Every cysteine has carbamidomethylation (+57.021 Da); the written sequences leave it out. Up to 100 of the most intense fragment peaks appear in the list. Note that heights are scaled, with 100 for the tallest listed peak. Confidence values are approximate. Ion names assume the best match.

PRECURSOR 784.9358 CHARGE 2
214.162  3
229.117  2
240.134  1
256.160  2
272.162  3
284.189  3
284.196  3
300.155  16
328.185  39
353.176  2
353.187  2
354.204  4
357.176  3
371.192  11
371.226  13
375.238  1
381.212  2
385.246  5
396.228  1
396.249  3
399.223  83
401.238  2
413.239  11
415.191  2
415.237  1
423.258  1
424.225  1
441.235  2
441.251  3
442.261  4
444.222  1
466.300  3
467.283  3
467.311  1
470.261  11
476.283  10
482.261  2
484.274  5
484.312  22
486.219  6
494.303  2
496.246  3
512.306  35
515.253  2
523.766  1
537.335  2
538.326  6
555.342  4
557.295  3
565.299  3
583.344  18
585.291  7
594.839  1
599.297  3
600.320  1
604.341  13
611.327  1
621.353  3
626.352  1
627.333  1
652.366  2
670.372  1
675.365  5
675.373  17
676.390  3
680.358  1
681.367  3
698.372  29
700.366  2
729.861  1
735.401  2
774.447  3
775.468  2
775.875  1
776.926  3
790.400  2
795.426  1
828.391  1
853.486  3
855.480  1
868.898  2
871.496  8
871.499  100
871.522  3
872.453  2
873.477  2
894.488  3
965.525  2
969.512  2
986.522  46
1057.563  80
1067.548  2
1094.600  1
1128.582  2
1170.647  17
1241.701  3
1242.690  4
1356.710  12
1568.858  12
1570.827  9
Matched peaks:
* 229.117 = internal-LD
* 300.155 = internal-LDA
* 328.185 = b3
* 371.192 = internal-DAIA
* 371.226 = a4
* 375.238 = y3
* 381.212 = b4-H2O
* 399.223 = b4
* 413.239 = internal-LDAI
* 476.283 = y4
* 484.312 = a5
* 494.303 = b5-H2O
* 512.306 = b5
* 583.344 = b6
* 604.341 = y5
* 621.353 = y12 2+
* 675.373 = y6
* 680.358 = b7-H2O
* 698.372 = b7
* 735.401 = y14 2+
* 774.447 = y7
* 795.426 = b8
* 853.486 = y8-H2O
* 871.499 = y8
* 894.488 = b9
* 965.525 = b10
* 969.512 = y9-NH3
* 986.522 = y9
* 1057.563 = y10
* 1170.647 = y11
* 1356.710 = y13
* 1568.858 = precursor
First choice: VLDAIADPVAQTTVR - 0.99
Theoretical neutral mass: 1567.8570 Da | Matched intensity: 76% | Precursor neutral mass: 1567.857 Da

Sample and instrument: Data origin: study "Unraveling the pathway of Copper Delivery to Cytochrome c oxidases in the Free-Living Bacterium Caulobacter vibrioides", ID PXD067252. The sample was sourced from Caulobacter vibrioides NA1000. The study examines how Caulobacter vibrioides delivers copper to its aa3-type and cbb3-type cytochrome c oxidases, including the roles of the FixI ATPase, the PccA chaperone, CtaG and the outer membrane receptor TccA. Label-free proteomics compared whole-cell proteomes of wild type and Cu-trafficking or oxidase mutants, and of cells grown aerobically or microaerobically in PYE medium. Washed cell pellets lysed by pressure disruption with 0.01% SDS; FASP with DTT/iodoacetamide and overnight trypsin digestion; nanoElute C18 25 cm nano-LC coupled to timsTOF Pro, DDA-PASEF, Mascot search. Sample conditions: strain: NA1000; material: whole cells. The peptides come from proteins digested with trypsin. Measurements were performed with timsTOF Pro as the instrument.